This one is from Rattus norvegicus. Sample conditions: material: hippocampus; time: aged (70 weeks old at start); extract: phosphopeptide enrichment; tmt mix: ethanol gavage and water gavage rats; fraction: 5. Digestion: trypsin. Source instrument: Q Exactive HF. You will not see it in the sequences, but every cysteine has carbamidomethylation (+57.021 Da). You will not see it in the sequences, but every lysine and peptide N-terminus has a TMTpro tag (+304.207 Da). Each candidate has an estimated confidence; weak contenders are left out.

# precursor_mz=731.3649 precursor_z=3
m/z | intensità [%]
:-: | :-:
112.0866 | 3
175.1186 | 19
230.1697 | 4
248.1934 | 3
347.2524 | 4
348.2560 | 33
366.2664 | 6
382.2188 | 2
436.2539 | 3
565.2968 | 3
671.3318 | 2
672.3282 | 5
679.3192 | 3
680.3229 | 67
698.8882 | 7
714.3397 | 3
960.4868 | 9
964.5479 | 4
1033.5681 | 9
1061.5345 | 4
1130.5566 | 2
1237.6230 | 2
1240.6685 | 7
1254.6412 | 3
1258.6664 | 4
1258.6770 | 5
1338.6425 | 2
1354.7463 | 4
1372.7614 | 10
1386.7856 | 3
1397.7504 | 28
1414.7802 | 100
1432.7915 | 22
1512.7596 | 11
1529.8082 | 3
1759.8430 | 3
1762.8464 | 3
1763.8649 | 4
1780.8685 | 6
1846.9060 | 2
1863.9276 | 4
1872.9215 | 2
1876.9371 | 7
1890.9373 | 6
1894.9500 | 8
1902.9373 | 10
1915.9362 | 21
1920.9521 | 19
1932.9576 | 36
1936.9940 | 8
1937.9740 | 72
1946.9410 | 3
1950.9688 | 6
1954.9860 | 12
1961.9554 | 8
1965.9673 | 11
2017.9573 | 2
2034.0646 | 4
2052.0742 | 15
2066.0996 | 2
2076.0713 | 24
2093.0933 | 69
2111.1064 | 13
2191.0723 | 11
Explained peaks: 175.1186 y1 +R, 964.5479 y5, 1512.7596 y9, 436.2539 b1 +M, 565.2968 b2 +E, 680.3229 b3 +D, 1061.5345 b6 +PQR, 1902.9373 b10, 2017.9573 b11 +D, 1033.5681 y6-H3PO4, 1414.7802 y9-H3PO4, 1529.8082 y10-H3PO4, 1130.5566 b7-H3PO4, 960.4868 b11-H3PO4++, 382.2188 int. PQR, 112.0866 imm. R-NH3
Plausible peptides: {"MEDPQRS[Phospho]QNKDR": 0.99}
Mods: phosphorylation on S7
Theoretical neutral mass: 2191.0702 Da
Explained intensity: 32%
Cleavages seen: 7 of 11
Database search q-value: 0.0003
Protein match: Ephexin-1 (Ngef, Q5BKC9)
Measured neutral mass: 2191.073 Da
Order taken from the database: P4-R6, Q8-K10